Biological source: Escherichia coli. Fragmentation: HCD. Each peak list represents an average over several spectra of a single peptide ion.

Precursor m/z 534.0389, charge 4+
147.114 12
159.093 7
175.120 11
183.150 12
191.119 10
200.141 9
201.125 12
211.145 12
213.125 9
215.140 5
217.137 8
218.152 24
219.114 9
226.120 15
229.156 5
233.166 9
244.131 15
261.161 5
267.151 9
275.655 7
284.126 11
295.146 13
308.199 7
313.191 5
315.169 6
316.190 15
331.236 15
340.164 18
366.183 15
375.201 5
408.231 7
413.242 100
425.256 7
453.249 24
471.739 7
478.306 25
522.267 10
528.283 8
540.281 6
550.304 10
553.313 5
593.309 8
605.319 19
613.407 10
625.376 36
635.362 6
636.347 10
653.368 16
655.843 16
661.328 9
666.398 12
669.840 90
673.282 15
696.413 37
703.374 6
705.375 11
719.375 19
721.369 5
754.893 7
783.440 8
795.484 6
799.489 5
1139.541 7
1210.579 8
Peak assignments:
y_1 147.11
internal LP-CO 183.15
internal AF-CO 191.12
b_2 200.14
y_2-NH3 201.13
internal LP 211.15
y_2 218.15
internal AF 219.11
internal FI-CO 233.17
internal FI 261.16
internal FF-CO 267.15
internal PGE 284.13
internal FF 295.15
y_5^2 313.19
b_3 315.17
y_3 331.24
internal AFF 366.18
internal FFI 408.23
b_8^2 471.74
y_4 478.31
b_9^2 528.28
b_11^2 605.32
y_5 625.38
b_12-NH3^2 661.33
b_12^2 669.84
b_6 673.28
y_6 696.41
b_13^2 719.38
b_14^2 754.89
y_7 795.48
Assignment: KADENDIRLPGEVAFFIAK (99%)
Modified residues: none | Elemental formula: C97H153N25O29 | Calculated monoisotopic mass: 2132.1266 Da